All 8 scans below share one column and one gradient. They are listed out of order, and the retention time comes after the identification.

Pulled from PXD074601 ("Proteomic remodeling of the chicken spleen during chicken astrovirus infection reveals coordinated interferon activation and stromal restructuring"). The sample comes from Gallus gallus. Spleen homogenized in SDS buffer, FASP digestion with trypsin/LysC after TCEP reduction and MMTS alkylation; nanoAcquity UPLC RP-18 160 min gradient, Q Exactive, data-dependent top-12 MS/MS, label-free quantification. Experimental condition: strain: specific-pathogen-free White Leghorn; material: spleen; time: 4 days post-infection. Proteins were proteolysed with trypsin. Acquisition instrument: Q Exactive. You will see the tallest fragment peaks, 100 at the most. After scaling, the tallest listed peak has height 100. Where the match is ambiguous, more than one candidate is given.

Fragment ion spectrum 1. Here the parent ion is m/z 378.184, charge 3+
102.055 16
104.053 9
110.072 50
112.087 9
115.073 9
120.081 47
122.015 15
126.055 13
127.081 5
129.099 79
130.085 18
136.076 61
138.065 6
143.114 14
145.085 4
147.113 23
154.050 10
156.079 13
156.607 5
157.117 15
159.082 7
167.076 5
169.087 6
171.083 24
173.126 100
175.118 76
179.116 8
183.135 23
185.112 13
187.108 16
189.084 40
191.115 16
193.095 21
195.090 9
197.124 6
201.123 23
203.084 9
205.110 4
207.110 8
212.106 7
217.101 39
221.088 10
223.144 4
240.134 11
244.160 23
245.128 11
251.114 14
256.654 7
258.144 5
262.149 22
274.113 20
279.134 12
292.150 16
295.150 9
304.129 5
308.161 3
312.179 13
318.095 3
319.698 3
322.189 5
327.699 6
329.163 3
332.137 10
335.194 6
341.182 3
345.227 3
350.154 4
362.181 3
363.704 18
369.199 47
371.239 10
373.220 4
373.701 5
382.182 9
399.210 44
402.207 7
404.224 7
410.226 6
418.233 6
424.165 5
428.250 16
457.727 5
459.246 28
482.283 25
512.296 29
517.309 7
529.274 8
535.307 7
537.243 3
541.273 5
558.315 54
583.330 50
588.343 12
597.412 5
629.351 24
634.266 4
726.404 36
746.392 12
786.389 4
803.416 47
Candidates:
1. C[Methylthio]EKPFLGHR (near certain, 99%)
Assigned peaks:
102.055: immonium E
110.072: immonium H
112.087: immonium R-NH3
120.081: immonium F
175.118: y1
295.150: y2-NH3
312.179: y2
363.704: y6++
369.199: y3
482.283: y4
629.351: y5
726.404: y6
Likely also present: LSEGYAIHSR [z=3] - b2 201.123, y2 262.149, y3 399.210, y4 512.296, y5 583.330, y6 746.392, y7 803.416
RT: 32.9 min

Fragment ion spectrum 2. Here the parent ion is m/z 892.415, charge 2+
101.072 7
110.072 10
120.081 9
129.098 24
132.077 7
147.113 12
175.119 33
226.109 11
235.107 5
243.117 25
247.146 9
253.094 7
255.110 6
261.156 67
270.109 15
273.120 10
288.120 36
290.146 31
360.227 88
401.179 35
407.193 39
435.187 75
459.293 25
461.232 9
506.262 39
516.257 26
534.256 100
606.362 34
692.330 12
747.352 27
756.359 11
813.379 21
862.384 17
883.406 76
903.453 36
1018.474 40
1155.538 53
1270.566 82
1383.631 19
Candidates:
1. ASNQIDHDQEELTQR (near certain, 99%)
Assigned peaks:
101.072: immonium Q
110.072: immonium H
175.119: y1
255.110: b3-H2O
273.120: b3
401.179: b4
692.330: y11++
747.352: y12-H2O++
756.359: y12++
813.379: y13++
883.406: precursor-H2O++
903.453: y7
1018.474: y8
1155.538: y9
1270.566: y10
RT: 39.9 min

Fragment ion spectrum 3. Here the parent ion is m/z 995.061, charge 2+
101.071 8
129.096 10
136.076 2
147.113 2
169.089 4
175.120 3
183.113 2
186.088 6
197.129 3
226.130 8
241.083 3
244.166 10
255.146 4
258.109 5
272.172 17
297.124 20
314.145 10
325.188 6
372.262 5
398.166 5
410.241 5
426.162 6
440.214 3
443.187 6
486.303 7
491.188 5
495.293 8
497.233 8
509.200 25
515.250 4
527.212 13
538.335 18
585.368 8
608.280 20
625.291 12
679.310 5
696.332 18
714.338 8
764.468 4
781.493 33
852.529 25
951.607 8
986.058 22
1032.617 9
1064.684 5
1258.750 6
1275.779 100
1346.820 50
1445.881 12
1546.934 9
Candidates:
1. QGQETVAPNLVAPVVNKPK (near certain, 99%)
Assigned peaks:
101.071: a1
147.113: y1
186.088: b2
197.129: internal-PV
244.166: y2
258.109: internal-QE
297.124: b3-NH3
314.145: b3
325.188: internal-PNL
372.262: y3
410.241: internal-PVVN
426.162: b4-NH3
443.187: b4
486.303: y4
495.293: internal-PNLVA
527.212: b5-NH3
538.335: internal-PVVNK
585.368: y5
625.291: b6-H2O
696.332: b7-H2O
714.338: b7
764.468: y7-NH3
781.493: y7
852.529: y8
951.607: y9
986.058: precursor-H2O++
1064.684: y10
1258.750: y12-NH3
1275.779: y12
1346.820: y13
1445.881: y14
1546.934: y15
RT: 72.1 min

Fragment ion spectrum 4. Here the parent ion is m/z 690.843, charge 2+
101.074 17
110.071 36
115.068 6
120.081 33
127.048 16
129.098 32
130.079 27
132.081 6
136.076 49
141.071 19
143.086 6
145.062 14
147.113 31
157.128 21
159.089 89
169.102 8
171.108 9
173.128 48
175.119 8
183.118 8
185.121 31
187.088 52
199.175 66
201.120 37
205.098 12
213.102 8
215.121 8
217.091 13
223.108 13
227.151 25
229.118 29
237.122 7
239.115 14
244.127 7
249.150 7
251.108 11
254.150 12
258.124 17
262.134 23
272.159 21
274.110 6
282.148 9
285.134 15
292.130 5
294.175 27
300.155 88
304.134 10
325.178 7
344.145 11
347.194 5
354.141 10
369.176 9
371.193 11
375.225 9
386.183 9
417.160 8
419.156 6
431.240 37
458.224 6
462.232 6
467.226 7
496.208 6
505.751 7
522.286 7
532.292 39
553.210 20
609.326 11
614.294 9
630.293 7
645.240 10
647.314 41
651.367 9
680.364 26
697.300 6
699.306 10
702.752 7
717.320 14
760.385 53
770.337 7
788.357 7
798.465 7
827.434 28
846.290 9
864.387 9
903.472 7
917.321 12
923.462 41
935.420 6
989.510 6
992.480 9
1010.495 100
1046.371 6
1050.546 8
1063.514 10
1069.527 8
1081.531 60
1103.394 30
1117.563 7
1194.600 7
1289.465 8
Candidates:
1. ADLASYIDTHFK (near certain, 99%)
Assigned peaks:
110.071: immonium H
120.081: immonium F
136.076: immonium Y
147.113: y1
272.159: a3
282.148: b3-H2O
300.155: b3
354.141: internal-DTH
371.193: b4
386.183: internal-THF
431.240: y3
458.224: b5
462.232: y7++
467.226: internal-IDTH
505.751: y8++
532.292: y4
630.293: y5-NH3
647.314: y5
923.462: y7
992.480: y8-H2O
1010.495: y8
1063.514: y9-H2O
1081.531: y9
RT: 108.5 min

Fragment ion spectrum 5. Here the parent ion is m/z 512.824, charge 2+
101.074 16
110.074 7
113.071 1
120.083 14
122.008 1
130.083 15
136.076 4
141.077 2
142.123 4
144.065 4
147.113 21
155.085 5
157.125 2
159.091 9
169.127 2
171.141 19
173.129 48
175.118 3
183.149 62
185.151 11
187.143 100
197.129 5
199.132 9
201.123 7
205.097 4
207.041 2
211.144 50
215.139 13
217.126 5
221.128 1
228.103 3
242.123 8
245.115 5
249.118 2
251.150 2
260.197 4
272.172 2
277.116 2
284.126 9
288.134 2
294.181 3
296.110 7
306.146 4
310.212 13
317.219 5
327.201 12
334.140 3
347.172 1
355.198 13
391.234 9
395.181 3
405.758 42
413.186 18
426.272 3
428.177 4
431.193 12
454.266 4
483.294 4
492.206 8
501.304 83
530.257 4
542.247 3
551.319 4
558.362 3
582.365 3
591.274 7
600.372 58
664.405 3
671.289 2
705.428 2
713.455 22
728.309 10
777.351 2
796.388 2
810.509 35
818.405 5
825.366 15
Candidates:
1. TIPIVPSGIK (near certain, 99%)
Assigned peaks:
147.113: y1
183.149: internal-IP-CO
187.143: a2
197.129: b2-H2O
211.144: internal-IP
215.139: b2
260.197: y2
294.181: b3-H2O
310.212: internal-PIV
317.219: y3
355.198: internal-PSGI
405.758: y8++
483.294: y5-H2O
501.304: y5
551.319: internal-PIVPSG
582.365: y6-H2O
600.372: y6
713.455: y7
810.509: y8
RT: 80.7 min

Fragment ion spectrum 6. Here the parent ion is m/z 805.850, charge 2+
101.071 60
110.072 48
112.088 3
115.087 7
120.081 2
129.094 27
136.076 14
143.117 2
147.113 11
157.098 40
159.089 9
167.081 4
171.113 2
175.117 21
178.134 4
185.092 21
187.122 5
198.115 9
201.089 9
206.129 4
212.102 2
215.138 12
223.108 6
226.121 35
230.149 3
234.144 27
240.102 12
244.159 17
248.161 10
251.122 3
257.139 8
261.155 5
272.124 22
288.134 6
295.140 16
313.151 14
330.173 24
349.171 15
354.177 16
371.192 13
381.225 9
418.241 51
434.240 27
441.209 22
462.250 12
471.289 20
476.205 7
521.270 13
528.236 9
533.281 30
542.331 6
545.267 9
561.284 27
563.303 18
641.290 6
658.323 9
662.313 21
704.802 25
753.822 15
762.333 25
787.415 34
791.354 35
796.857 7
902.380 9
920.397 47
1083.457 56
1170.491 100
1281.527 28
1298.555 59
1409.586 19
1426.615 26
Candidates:
1. SPQQSYEEEDSGVR (near certain, 99%)
Assigned peaks:
101.071: immonium Q
112.088: immonium R-NH3
136.076: immonium Y
157.098: a2
167.081: b2-H2O
175.117: y1
185.092: b2
295.140: b3-H2O
313.151: b3
354.177: internal-PQQ
418.241: y4
441.209: b4
528.236: b5
662.313: y6
704.802: y12-H2O++
753.822: y13-NH3++
762.333: y13++
791.354: y7
902.380: y8-H2O
920.397: y8
1083.457: y9
1170.491: y10
1281.527: y11-NH3
1298.555: y11
1409.586: y12-NH3
1426.615: y12
RT: 34.9 min

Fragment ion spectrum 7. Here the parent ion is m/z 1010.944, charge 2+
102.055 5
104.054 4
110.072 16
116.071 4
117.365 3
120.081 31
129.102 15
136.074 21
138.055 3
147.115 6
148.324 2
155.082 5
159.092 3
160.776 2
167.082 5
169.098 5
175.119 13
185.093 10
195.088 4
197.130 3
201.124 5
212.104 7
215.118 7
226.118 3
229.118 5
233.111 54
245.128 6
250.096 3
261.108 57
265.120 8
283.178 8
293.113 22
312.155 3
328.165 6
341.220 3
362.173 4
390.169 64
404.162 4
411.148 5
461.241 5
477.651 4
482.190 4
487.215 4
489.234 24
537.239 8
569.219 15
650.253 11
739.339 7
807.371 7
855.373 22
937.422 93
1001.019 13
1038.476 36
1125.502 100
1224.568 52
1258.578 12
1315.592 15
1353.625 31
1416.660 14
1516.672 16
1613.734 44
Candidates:
1. EMFPYEVSTPTGISASC[Methylthio]R (near certain, 99%)
Assigned peaks:
102.055: a1
104.054: immonium M
120.081: immonium F
136.074: immonium Y
175.119: y1
201.124: internal-IS
229.118: internal-EV
245.128: internal-FP
265.120: internal-YE-CO
293.113: internal-YE
390.169: internal-PYE
411.148: y3
482.190: y4
489.234: internal-PYEV
569.219: y5
650.253: b5-H2O
807.371: y15++
937.422: y9
1038.476: y10
1125.502: y11
1224.568: y12
1353.625: y13
1516.672: y14
1613.734: y15
RT: 121.6 min

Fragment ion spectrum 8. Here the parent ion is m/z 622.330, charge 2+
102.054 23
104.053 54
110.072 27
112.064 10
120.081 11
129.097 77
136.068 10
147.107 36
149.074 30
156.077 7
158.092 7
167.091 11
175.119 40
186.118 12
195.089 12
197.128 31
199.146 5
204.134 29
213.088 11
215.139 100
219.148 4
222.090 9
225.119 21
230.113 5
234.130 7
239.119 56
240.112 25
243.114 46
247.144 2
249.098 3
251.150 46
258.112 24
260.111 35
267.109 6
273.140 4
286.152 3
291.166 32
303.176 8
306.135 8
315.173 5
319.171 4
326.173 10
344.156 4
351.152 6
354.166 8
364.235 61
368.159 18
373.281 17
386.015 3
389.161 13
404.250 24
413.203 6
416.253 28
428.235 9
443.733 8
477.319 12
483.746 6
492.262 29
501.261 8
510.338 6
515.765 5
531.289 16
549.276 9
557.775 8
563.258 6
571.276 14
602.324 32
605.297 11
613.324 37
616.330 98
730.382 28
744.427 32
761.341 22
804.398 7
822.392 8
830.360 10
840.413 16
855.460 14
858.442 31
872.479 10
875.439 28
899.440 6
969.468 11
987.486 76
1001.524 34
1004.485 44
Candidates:
1. EIEQKPDISGK (near certain, 99%)
Assigned peaks:
102.054: a1
204.134: y2
215.139: a2
291.166: y3
326.173: internal-PDI
354.166: b3-H2O
404.250: y4
413.203: internal-PDIS
428.235: y8-NH3++
492.262: y9-H2O++
501.261: y9++
549.276: b10++
613.324: precursor-H2O++
616.330: y6
744.427: y7
822.392: b7-H2O
840.413: b7
855.460: y8-NH3
872.479: y8
1001.524: y9
RT: 29.4 min